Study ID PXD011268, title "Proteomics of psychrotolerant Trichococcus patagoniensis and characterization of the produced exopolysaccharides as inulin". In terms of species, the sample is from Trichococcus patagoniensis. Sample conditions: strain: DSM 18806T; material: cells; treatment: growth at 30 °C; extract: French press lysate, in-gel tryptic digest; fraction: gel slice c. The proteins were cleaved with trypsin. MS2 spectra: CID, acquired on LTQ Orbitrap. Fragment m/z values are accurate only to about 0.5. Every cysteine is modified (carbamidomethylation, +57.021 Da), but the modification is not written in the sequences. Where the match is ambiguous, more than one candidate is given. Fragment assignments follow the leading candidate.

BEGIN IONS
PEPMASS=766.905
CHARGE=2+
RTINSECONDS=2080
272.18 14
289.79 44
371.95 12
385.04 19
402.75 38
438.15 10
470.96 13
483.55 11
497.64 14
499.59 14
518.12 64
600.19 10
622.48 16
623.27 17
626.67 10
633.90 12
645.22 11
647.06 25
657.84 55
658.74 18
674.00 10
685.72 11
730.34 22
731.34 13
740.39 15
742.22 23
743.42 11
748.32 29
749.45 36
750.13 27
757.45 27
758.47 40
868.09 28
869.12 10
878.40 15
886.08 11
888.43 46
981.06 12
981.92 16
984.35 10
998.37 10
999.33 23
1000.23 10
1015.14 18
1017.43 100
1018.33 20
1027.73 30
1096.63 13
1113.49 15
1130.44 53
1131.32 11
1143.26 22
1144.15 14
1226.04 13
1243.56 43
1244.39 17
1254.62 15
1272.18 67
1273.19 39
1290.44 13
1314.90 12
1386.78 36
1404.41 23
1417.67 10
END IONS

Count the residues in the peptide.
13 residues.

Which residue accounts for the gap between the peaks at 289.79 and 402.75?
The spacing of 112.96 matches leucine or isoleucine (L/I), whose residue mass is 113.08.

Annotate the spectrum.
ion	m/z
b3	289.79
b4-H2O	385.04
b4	402.75
y4	518.12
y10(2+)	622.48
b6	645.22
y5	647.06
y11(2+)	657.84
y6-H2O	742.22
y7	888.43
b9-NH3	998.37
y8-H2O	999.33
y8-H2O isotope	1000.23
y8	1017.43
y8 isotope	1018.33
y9-NH3	1113.49
y9	1130.44
y9 isotope	1131.32
b10	1143.26
b10 isotope	1144.15
y10	1243.56
y10 isotope	1244.39
b11-H2O	1254.62
b12	1386.78

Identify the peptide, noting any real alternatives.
{"SMALIEQLEKENK": 0.99}

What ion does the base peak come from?
m/z 1017.43: y8, the last 8 residues (EQLEKENK), charge 1+.

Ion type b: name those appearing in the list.
b3, b4, b6, b10 and b12.

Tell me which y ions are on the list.
y4, y5, y7, y8, y9, y10 and y11.